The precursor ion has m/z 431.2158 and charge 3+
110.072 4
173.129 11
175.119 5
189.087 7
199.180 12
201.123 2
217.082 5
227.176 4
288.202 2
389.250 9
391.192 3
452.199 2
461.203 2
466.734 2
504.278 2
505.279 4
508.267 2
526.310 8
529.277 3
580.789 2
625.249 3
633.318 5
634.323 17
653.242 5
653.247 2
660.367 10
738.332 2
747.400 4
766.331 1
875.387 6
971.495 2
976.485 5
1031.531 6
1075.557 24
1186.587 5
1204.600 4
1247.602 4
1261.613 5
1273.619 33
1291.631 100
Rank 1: SEVVAEIHTLR and a calcium ion in place of two protons (+37.947 Da), position not fixed by the fragments
Probability: 90%
Precursor neutral mass: 1290.626 Da
Explained peaks: 110.072 = immonium H, 175.119 = y(1), 189.087 = a(2), 217.082 = b(2), 288.202 = y(2), 389.250 = y(3), 452.199 = b(8)^2, 526.310 = y(4), 529.277 = y(9)-18^2, 625.249 = a(6), 653.247 = b(6), 738.332 = a(7), 766.331 = b(7), 976.485 = y(8), 1075.557 = y(9), 1186.587 = y(10)-18, 1204.600 = y(10), 1291.631 = prec

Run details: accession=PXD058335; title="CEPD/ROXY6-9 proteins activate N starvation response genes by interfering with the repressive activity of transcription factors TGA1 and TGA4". The sample was sourced from Arabidopsis thaliana. Sample details: strain: Col-0; material: root; treatment: biotin 150 µM, 1 h; extract: streptavidin pull-down of biotinylated proteins. The protease used was trypsin. The measurements were made on Q Exactive HF. The peak lists were processed by MaxQuant, which moves fragments of known charge to their 1+ m/z.